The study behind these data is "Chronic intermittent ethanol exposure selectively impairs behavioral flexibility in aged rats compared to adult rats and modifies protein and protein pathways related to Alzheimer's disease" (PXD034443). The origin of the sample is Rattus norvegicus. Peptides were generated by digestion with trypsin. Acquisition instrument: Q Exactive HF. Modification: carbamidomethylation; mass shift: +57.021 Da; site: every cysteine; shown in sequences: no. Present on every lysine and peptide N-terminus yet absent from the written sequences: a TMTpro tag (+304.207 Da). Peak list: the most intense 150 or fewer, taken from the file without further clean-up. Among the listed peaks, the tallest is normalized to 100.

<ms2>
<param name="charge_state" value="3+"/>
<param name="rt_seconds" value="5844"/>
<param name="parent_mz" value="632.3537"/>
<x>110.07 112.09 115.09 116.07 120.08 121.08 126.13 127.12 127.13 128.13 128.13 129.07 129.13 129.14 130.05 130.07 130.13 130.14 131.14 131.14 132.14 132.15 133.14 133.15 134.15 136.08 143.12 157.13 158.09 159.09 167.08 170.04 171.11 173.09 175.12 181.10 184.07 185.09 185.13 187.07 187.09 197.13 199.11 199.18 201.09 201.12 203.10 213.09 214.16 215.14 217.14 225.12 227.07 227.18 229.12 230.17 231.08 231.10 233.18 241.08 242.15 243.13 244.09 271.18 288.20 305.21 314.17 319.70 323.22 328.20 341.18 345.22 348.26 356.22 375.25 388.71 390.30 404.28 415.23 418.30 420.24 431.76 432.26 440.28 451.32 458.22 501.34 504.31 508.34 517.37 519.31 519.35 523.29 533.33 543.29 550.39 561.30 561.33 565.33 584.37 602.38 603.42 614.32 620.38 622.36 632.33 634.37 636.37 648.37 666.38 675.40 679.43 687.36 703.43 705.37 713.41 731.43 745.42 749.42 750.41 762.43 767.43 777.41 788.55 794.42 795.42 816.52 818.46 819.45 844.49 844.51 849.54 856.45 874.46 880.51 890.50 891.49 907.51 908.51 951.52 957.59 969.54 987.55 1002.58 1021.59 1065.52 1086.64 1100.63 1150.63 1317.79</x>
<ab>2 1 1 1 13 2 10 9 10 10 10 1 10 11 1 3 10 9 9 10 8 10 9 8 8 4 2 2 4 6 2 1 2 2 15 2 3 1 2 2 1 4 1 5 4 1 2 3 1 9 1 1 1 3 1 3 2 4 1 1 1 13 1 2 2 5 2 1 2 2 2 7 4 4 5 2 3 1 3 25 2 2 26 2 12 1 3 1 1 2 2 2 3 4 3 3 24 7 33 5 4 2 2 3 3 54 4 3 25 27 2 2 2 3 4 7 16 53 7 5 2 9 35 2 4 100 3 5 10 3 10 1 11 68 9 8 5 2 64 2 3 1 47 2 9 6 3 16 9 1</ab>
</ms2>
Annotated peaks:
m/z 795.42: b4
m/z 874.46: y8
m/z 908.51: b5
m/z 745.42: y7
m/z 987.55: y9
m/z 777.41: b4-H2O
m/z 565.33: b2
m/z 666.38: b3
m/z 432.26: y4
m/z 648.37: b3-H2O
m/z 418.30: b1
m/z 561.30: y5
m/z 1100.63: y10
m/z 731.43: b4-CH4SO
m/z 175.12: y1
m/z 243.13: int EI
m/z 856.45: y8-H2O
m/z 129.14: reporter
m/z 127.13: reporter
m/z 126.13: reporter
m/z 131.14: reporter
m/z 128.13: reporter
m/z 132.15: reporter
m/z 844.51: b5-CH4SO
m/z 129.13: reporter
m/z 128.13: reporter
m/z 130.13: reporter
m/z 130.14: reporter
m/z 127.12: reporter
m/z 1021.59: b6
m/z 1150.63: b7
m/z 767.43: a4
m/z 133.14: reporter
m/z 880.51: a5
m/z 131.14: reporter
m/z 215.14: int EI-CO
m/z 133.15: reporter
m/z 132.14: reporter
m/z 890.50: b5-H2O
m/z 134.15: reporter
m/z 345.22: y3
m/z 305.21: tag ion
m/z 199.18: int II-CO
m/z 231.10: int TE
m/z 201.09: int AE
m/z 602.38: b3-CH4SO
m/z 356.22: int EII
m/z 158.09: y1-NH3
m/z 415.23: y4-NH3
m/z 213.09: int TE-H2O
m/z 501.34: b2-CH4SO
m/z 390.30: a1
m/z 1086.64: b7-CH4SO
m/z 543.29: y5-H2O
m/z 227.18: int II
m/z 957.59: b6-CH4SO
m/z 328.20: y3-NH3
m/z 143.12: int GI-CO
m/z 288.20: y2
m/z 614.32: y6-H2O
m/z 157.13: int LA-CO
m/z 171.11: int GI
m/z 203.10: int TE-CO
m/z 271.18: y2-NH3
m/z 173.09: int AE-CO
m/z 314.17: int ELA
m/z 185.13: int LA
m/z 969.54: y9-H2O
m/z 112.09: R-NH3 immonium
m/z 225.12: int EI-H2O
Peptide matches:
1. LM[+15.9949]TEIIELAESGIR	99%
Modified residues: oxidation on M2
Calculated mass: 1894.0406 Da
Intensity explained: 76%
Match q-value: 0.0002
Protein: Ryanodine receptor 2 (Ryr2, B0LPN4)
Protein positions: 3206-3219
Organism: Rattus norvegicus